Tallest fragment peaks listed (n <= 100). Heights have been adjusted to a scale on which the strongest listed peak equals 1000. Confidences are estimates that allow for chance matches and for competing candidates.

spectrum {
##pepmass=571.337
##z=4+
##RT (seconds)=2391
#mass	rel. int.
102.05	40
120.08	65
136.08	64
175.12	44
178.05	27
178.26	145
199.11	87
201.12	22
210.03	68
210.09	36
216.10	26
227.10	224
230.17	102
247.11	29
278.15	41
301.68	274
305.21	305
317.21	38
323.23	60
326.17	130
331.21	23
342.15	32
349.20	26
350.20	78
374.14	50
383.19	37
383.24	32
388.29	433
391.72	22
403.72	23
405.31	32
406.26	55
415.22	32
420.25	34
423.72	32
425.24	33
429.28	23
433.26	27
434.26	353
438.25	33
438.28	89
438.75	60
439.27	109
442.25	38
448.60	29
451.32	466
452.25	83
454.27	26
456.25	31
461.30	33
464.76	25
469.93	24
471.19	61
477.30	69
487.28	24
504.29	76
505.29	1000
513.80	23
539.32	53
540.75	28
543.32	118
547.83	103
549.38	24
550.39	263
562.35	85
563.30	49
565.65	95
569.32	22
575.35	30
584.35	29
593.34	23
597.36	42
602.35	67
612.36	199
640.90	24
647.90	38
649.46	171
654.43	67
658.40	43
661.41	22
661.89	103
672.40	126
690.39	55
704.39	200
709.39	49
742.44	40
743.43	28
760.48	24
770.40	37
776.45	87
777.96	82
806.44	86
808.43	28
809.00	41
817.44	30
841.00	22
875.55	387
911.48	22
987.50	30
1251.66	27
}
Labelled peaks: y1+ +K(tmtpro) at 451.32, y2+ +V at 550.39, y3+ +V at 649.46, y5+ +PE at 875.55, y5++ at 438.28, y6++ +K(tmtpro) at 654.43, y9++ +PM(ox)E at 841.00, b1+ +(tmtpro)-E at 434.26, b2+ +A at 505.29, b3+ +P at 602.35, b7++ at 704.39, b9++ +PE at 817.44, y4-H2O+ at 760.48, y5-H2O++ at 429.28, y9-CH4SO++ at 809.00, b2-H2O+ at 487.28, b6-CH4SO+ at 911.48, b9-H2O++ at 808.43, a1+ at 406.26, a2+ at 477.30, int PEV at 326.17, int PPM(ox) at 342.15, int PM(ox)E at 374.14, int PEVV at 425.24, int PPM(ox)E at 471.19, int M(ox)EK(tmtpro) at 709.39, int PM(ox)EK(tmtpro) at 806.44, imm(E) at 102.05, intact tag at 305.21
Sequences that fit:
#1 (tmtpro)-EAPPM(ox)EK(tmtpro)PEVVK(tmtpro), probability 0.99
Modified residues: a TMTpro tag on the N-terminus, oxidation on M5, a TMTpro tag on K7 and a TMTpro tag on K12; Elemental formula: C84[13C]21H175N17[15N]6O29S; Calculated monoisotopic mass: 2281.3173 Da; Matched intensity: 49%; Backbone bonds with an ion: 8 of 11; Species: Mus musculus

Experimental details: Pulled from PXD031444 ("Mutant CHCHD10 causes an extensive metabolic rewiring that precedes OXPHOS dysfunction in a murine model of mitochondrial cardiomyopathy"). The sample originates from Mus musculus. Recorded for this sample: material: heart. For digestion, trypsin was used. Fragment spectra were generated by HCD and measured on Orbitrap Fusion Lumos.